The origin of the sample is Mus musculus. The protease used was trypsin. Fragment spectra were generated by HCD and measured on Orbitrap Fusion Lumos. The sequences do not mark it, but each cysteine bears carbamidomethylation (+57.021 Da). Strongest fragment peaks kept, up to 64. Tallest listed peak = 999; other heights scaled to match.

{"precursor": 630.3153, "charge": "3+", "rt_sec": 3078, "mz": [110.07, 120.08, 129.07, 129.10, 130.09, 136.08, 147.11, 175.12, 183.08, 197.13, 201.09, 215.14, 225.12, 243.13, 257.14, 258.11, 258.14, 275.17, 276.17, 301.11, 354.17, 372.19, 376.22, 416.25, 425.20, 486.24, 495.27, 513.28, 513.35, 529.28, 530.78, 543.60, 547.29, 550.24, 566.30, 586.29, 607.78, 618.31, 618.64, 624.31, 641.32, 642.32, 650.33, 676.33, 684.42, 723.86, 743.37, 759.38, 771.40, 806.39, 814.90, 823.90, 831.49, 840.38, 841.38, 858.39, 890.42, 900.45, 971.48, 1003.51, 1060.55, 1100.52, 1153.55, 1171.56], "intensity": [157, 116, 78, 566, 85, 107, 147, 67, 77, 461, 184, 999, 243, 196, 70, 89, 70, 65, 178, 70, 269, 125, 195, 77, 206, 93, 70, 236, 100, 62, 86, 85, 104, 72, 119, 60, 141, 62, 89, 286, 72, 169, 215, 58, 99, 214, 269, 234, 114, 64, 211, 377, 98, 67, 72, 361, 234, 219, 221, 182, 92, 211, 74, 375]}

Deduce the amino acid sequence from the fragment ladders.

Converting the precursor at m/z 630.3153 (3+) to neutral mass gives 1887.924 Da.

y series | from C-terminus | start H2O + H+ (19.018):
y1 147.11: +128.09 = K
y2 275.17: +128.06 = Q
y3 376.22: +101.05 = T
y4 513.28: +137.06 = H
y5 642.32: +129.04 = E
y6 743.37: +101.05 = T
y7 858.39: +115.02 = D
y8 971.48: +113.09 = L/I
y9 1100.52: +129.04 = E
y10 1171.56: +71.04 = A
Last y ion to whole peptide (MH+): 717.37 = unidentified residues

So far the sequence reads <717.37>AELDTEHTQK, with masses in place of the unread parts. Any L could be I.

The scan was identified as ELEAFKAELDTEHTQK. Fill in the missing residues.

Gap 717.37 -> ELEAFK (717.370)
Peptide mass: 1887.921 Da (calculated).

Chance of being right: 99%
Assigned peaks:
| m/z | ion |
|---|---|
| 110.07 | immonium H |
| 120.08 | immonium F |
| 129.10 | y1-H2O |
| 130.09 | y1-NH3 |
| 147.11 | y1 |
| 183.08 | int EA-H2O |
| 201.09 | int EA |
| 215.14 | a2 |
| 225.12 | b2-H2O |
| 243.13 | b2 |
| 257.14 | y4^2+ |
| 258.14 | y2-NH3 |
| 275.17 | y2 |
| 276.17 | int FK |
| 354.17 | b3-H2O |
| 372.19 | y6^2+ |
| 376.22 | y3 |
| 425.20 | b4-H2O |
| 486.24 | y8^2+ |
| 495.27 | y4-H2O |
| 513.28 | y4 |
| 624.31 | b11^2+ |
| 641.32 | y11-H2O^2+ |
| 642.32 | y5 |
| 650.33 | y11^2+ |
| 723.86 | y12^2+ |
| 743.37 | y6 |
| 759.38 | y13^2+ |
| 771.40 | b7-H2O |
| 814.90 | y14-H2O^2+ |
| 823.90 | y14^2+ |
| 840.38 | y7-H2O |
| 841.38 | y7-NH3 |
| 858.39 | y7 |
| 900.45 | b8-H2O |
| 971.48 | y8 |
| 1100.52 | y9 |
| 1153.55 | y10-H2O |
| 1171.56 | y10 |